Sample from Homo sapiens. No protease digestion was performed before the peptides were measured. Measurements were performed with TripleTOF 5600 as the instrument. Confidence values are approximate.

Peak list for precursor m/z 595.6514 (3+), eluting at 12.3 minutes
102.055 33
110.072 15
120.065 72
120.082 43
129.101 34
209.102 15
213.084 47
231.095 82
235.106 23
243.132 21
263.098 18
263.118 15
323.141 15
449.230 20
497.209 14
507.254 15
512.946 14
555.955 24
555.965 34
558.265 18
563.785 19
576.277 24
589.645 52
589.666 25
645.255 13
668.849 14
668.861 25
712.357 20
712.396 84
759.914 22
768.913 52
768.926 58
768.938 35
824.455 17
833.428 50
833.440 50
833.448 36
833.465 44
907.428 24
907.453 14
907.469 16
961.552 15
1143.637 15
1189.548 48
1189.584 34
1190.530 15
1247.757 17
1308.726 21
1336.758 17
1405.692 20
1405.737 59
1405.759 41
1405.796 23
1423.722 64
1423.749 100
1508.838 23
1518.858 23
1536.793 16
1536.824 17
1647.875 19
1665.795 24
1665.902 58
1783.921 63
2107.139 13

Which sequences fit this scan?
FDNKAHSGRIPISLET
Posterior probability: 99%
Competing matches: nothing close

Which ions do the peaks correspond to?
1423.75	b(13)
231.10	y(2)-H2O
120.07	y(1)
1405.74	b(13)-H2O
1665.90	b(15)
589.65	precursor-H2O³⁺
768.91	b(14)²⁺
833.44	b(15)²⁺
120.08	immonium F
102.06	y(1)-H2O
668.86	b(12)²⁺
576.28	b(5)
1508.84	a(14)
1518.86	b(14)-H2O
235.11	a(2)
759.91	b(14)-H2O²⁺
1308.73	a(12)
243.13	internal LE
712.36	b(13)²⁺
449.23	y(4)
1647.88	b(15)-H2O
563.79	b(10)²⁺
558.27	b(5)-H2O
263.10	b(2)
1536.82	b(14)
824.46	b(15)-H2O²⁺
1336.76	b(12)
507.25	b(9)²⁺
110.07	immonium H
209.10	internal AH

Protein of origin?
Mucolipin-1 (MCOLN1, Q9GZU1), residues 262 to 277.

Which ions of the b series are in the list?
b2, b5, b9, b10, b12, b13, b14 and b15.

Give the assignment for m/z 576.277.
The signal at m/z 576.277 corresponds to b(5), namely the first 5 residues (FDNKA), charge 1+.

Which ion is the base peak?
The peak at m/z 1423.749 is b(13): the first 13 residues (FDNKAHSGRIPIS), charge 1+.